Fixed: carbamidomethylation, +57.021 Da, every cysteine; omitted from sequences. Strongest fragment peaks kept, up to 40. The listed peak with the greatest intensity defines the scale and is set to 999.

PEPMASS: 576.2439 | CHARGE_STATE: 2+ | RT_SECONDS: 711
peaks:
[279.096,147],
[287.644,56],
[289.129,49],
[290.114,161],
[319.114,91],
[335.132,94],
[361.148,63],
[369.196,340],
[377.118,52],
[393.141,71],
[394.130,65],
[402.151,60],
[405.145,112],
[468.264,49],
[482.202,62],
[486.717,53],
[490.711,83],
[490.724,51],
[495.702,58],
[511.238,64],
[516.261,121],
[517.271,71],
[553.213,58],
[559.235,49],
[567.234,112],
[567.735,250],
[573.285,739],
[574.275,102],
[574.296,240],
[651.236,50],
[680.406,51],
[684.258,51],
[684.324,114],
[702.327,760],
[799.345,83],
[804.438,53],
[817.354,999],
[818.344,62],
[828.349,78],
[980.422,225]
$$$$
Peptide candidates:
* GNYDEGFGHR: 0.99
Elemental formula: C49H66N16O17
Mass error: -5.2 ppm
Share of listed intensity explained: 66%
Protein: LIM domain and actin-binding protein 1 (LIMA1, Q9UHB6)
Organism: Homo sapiens
Precursor neutral mass: 1150.473 Da
Fragment annotation:
ion	m/z
y(3)	369.196
y(4)	516.261
y(5)	573.285
y(6)	702.327
y(7)	817.354
y(8)	980.422
y(8)^2	490.711
b(3)	335.132
y(7)-18	799.345
y(8)-17^2	482.202
precursor-18^2	567.234
precursor-17^2	567.735
int YD	279.096

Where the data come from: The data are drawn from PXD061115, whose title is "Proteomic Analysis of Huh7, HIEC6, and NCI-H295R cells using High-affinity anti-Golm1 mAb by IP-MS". Derived from Homo sapiens. Enzyme: trypsin. Instrument: Bruker Daltonics timsTOF series.